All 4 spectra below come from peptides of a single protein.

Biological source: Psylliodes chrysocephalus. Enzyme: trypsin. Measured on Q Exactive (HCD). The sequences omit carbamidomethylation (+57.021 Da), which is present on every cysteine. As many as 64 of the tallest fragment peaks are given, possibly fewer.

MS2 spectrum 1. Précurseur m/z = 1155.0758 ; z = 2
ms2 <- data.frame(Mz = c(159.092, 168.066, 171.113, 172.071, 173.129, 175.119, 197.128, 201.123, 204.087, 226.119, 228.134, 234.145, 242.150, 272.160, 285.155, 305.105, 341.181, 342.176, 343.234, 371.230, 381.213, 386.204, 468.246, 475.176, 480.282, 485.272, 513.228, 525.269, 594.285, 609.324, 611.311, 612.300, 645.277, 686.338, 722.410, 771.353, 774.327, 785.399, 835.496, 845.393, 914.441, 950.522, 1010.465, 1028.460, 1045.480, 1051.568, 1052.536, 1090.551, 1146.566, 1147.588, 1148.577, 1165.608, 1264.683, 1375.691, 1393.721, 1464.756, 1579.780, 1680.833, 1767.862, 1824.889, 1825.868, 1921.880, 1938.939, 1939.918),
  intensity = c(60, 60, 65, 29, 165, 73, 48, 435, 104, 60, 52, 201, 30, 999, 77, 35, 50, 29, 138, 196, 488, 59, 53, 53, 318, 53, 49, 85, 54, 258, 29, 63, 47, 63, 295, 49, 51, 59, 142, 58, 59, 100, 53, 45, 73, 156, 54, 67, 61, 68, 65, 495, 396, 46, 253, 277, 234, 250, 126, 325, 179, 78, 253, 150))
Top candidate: SLAVNGSTDAEVNTDILEVFSK (very strong)
Peak annotations: 272.160 is b(3) | 1165.608 is y(10) | 381.213 is y(3) | 201.123 is b(2) | 1264.683 is y(11) | 1824.889 is y(17) | 480.282 is y(4) | 722.410 is y(6) | 1464.756 is y(13) | 609.324 is y(5) | 1393.721 is y(12) | 1938.939 is y(18) | 1680.833 is y(15) | 1579.780 is y(14) | 234.145 is y(2) | 371.230 is b(4) | 173.129 is a(2) | 1051.568 is y(9) | 835.496 is y(7) | 343.234 is a(4) | 1767.862 is y(16) | 950.522 is y(8) | 525.269 is b(6)-NH3 | 285.155 is int(AVN) | 1045.480 is b(11) | 171.113 is int(AV) | 1148.577 is y(10)-NH3 | 612.300 is b(7)-NH3 | 1146.566 is parent-NH3 2+ | 845.393 is b(9) | 485.272 is b(5) | 468.246 is b(5)-NH3 | 1028.460 is b(11)-NH3 | 172.071 is int(NG) | 611.311 is b(7)-H2O | 342.176 is int(AVNG)

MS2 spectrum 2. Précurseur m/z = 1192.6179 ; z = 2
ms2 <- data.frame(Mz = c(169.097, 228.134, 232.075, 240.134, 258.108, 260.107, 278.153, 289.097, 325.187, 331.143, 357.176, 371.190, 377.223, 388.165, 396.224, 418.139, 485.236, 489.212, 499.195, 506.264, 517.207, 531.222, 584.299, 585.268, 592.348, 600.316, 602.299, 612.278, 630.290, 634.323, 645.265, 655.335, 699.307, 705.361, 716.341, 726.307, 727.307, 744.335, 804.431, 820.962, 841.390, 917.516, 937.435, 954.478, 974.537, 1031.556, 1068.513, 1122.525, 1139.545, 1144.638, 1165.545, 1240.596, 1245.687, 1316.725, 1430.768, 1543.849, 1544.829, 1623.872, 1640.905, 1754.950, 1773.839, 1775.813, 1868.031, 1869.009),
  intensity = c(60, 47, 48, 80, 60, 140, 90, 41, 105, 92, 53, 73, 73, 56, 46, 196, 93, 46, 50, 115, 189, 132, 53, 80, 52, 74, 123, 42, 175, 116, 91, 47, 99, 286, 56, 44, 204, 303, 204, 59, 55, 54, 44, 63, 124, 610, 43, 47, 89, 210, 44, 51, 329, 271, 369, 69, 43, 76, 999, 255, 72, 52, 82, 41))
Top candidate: VCAGELNPINATIGGIVAQEVMK (very strong)
Peak annotations: 1640.905 is y(16) | 1031.556 is y(10) | 1430.768 is y(14) | 1245.687 is y(12) | 744.335 is b(7) | 705.361 is y(6) | 1316.725 is y(13) | 1754.950 is y(17) | 1144.638 is y(11) | 727.307 is b(7)-NH3 | 804.431 is y(7) | 418.139 is int(CAGE) | 517.207 is b(5) | 630.290 is b(6) | 260.107 is b(2) | 974.537 is y(9) | 602.299 is a(6) | 634.323 is y(5) | 506.264 is y(4) | 325.187 is int(LNP) | 331.143 is b(3) | 278.153 is y(2) | 1139.545 is b(11) | 1868.031 is y(18) | 1623.872 is y(16)-NH3 | 371.190 is int(AGEL) | 377.223 is y(3) | 1543.849 is y(15) | 954.478 is b(9) | 258.108 is int(QE) | 820.962 is y(16) 2+ | 716.341 is a(7) | 388.165 is b(4) | 841.390 is b(8) | 917.516 is y(8) | 357.176 is int(ELN) | 1240.596 is b(12) | 499.195 is b(5)-H2O | 232.075 is int(CA) | 228.134 is int(LN) | 1122.525 is b(11)-NH3 | 396.224 is int(PINA) | 489.212 is a(5) | 937.435 is b(9)-NH3 | 1068.513 is b(10) | 612.278 is b(6)-H2O | 289.097 is int(CAG)

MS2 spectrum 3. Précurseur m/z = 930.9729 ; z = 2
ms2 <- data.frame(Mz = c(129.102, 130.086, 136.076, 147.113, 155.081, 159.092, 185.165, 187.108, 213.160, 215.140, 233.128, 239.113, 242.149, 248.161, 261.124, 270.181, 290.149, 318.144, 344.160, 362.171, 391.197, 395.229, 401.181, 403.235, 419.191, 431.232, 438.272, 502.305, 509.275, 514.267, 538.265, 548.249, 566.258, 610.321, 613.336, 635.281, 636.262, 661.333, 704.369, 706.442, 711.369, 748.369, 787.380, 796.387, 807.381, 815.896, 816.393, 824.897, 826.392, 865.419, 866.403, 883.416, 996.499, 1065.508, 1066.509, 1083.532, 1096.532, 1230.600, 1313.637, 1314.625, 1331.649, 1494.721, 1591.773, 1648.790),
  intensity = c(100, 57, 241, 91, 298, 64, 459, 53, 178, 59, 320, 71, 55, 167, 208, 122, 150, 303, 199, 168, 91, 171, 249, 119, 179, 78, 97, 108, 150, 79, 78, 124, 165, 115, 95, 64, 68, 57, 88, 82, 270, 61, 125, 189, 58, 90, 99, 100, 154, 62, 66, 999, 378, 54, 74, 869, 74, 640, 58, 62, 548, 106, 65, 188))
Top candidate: VLGPYTFSIGDTTNFTK (very strong)
Peak annotations: 883.416 is y(8) | 1083.532 is y(10) | 1230.600 is y(11) | 1331.649 is y(12) | 185.165 is a(2) | 996.499 is y(9) | 233.128 is int(PY-CO) | 318.144 is int(GPY) | 155.081 is int(GP) | 711.369 is y(6) | 136.076 is Y immonium | 261.124 is int(PY) | 344.160 is int(PYT-H2O) | 796.387 is y(14) 2+ | 1648.790 is y(15) | 419.191 is int(GPYT) | 213.160 is b(2) | 395.229 is y(3) | 362.171 is int(PYT) | 248.161 is y(2) | 826.392 is y(7) | 509.275 is y(4) | 787.380 is y(14)-H2O 2+ | 270.181 is b(3) | 610.321 is y(5) | 1494.721 is y(13) | 129.102 is y(1)-H2O | 824.897 is y(15) 2+ | 816.393 is y(15)-H2O 2+ isotope | 613.336 is b(6)-H2O | 147.113 is y(1) | 815.896 is y(15)-H2O 2+ | 431.232 is int(LGPY) | 1066.509 is y(10)-NH3 | 1591.773 is y(14) | 1314.625 is y(12)-NH3 | 1313.637 is y(12)-H2O | 130.086 is y(1)-NH3

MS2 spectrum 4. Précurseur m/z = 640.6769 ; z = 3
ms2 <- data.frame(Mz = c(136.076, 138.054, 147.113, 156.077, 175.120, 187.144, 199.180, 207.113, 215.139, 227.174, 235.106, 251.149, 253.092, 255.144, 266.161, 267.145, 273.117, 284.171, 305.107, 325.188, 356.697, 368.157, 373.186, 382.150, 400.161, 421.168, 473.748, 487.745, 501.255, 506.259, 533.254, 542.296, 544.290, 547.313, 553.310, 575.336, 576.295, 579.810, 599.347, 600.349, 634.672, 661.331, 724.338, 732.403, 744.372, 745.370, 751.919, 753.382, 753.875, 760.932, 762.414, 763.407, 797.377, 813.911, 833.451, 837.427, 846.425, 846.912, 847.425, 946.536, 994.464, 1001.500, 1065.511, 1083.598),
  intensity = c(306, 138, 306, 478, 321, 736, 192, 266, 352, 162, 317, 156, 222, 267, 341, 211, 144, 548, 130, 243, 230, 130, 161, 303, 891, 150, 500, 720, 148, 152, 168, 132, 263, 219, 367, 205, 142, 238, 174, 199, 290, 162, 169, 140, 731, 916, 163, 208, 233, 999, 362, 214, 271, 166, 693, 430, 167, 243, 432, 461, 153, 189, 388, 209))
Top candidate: FDHPVQLHLAYTTLHK (very strong)
Peak annotations: 760.932 is y(13) 2+ | 400.161 is b(3) | 187.144 is int(TL-CO) | 487.745 is b(8) 2+ | 833.451 is y(7) | 284.171 is y(2) | 946.536 is y(8) | 837.427 is b(7) | 553.310 is y(14) 3+ | 762.414 is y(6) | 215.139 is int(TL) | 266.161 is y(2)-H2O | 235.106 is a(2) | 136.076 is Y immonium | 147.113 is y(1) | 382.150 is b(3)-H2O | 634.672 is parent-H2O 3+ | 544.290 is b(9) 2+ | 325.188 is int(PVQ) | 579.810 is b(10) 2+ | 753.875 is b(13)-NH3 2+ | 253.092 is int(DH) | 267.145 is y(2)-NH3 | 1083.598 is y(9) | 753.382 is b(13)-H2O 2+ | 599.347 is y(5) | 724.338 is b(6) | 751.919 is y(13)-H2O 2+ | 661.331 is b(11) 2+ | 251.149 is int(LH) | 542.296 is y(9) 2+

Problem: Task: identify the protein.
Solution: E1 ubiquitin-activating enzyme (PSYICH_LOCUS677, A0A9P0CED6).

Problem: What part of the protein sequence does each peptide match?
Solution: VLGPYTFSIGDTTNFTK (262-278), FDHPVQLHLAYTTLHK (316-331), SLAVNGSTDAEVNTDILEVFSK (357-378), VCAGELNPINATIGGIVAQEVMK (379-401).

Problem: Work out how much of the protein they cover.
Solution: Of 1041 residues, they cover 78 (7%).